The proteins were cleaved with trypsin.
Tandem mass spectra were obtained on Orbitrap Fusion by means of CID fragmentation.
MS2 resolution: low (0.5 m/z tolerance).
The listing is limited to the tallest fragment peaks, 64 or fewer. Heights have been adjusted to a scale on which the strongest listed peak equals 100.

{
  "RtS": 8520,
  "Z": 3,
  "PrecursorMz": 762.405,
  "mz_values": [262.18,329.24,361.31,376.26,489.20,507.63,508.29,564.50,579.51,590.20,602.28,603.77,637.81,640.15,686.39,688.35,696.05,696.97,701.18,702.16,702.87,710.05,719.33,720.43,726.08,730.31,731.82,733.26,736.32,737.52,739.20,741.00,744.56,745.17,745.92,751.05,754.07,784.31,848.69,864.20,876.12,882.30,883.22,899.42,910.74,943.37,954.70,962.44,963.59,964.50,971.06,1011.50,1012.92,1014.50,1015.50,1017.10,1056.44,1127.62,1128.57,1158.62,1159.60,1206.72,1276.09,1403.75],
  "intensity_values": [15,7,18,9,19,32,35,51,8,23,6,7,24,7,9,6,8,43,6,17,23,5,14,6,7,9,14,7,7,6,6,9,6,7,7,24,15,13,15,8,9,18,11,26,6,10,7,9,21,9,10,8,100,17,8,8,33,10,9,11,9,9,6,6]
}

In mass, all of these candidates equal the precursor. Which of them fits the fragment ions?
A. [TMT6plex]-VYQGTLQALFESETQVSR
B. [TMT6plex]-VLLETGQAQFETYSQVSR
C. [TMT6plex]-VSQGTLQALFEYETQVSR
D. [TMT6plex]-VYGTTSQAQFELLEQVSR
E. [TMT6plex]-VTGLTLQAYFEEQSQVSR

C = [TMT6plex]-VSQGTLQALFEYETQVSR. Compare the matched b and y ions: 7 for A, 7 for B, 16 for C, 6 for D and 7 for E.

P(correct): 0.99
Marked peaks: 262.18 (y2), 361.31 (y3), 489.20 (y4), 590.20 (y5), 719.33 (y6), 882.30 (y7), 1011.50 (y8), 1158.62 (y9), 736.32 (y12^2+), 329.24 (b1), 943.37 (b7), 1014.50 (b8), 507.63 (b8^2+), 1127.62 (b9), 564.50 (b9^2+), 637.81 (b10^2+), 1403.75 (b11), 702.87 (b11^2+), 848.69 (b13^2+), 899.42 (b14^2+), 1012.92 (b16^2+), 1056.44 (b17^2+), 701.18 (y6-H2O), 720.43 (y6 13C), 883.22 (y7 13C), 1015.50 (b8 13C), 1159.60 (y9 13C)